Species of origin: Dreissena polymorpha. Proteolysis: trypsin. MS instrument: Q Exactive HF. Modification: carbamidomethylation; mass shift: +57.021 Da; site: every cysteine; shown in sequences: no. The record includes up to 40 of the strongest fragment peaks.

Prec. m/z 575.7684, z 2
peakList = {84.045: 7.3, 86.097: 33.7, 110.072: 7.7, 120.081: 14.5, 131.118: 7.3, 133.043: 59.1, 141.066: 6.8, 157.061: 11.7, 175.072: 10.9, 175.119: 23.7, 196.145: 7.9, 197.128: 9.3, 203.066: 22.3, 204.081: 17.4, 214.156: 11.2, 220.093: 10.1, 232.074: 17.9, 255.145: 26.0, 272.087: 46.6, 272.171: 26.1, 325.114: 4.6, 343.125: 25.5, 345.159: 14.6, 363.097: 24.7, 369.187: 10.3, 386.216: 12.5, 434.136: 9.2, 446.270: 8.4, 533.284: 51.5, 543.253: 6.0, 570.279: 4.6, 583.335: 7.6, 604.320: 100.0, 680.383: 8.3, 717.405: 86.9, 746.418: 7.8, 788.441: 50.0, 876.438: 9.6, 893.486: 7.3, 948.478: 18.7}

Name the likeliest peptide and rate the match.
SDCALAFNPR
Confidence: 0.99

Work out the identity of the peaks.
86.10 immonium L/I, 120.08 immonium F, 133.04 immonium C(cam), 175.07 a2, 175.12 y1, 203.07 b2, 204.08 CA-CO internal, 232.07 CA internal, 255.15 y2-NH3, 272.17 y2, 345.16 CAL internal, 363.10 b3, 369.19 y3-NH3, 386.22 y3, 434.14 b4, 533.28 y4, 604.32 y5, 717.41 y6, 788.44 y7, 948.48 y8

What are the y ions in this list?
y1, y2, y3, y4, y5, y6, y7 and y8.

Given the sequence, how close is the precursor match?
The error is -1.3 ppm relative to the theoretical m/z of 575.7691.

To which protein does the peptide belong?
Galectin (DPMN_127219, A0A9D4H1M0), residues 204 to 213 (shared; other genes: 1).

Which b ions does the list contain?
b2, b3 and b4.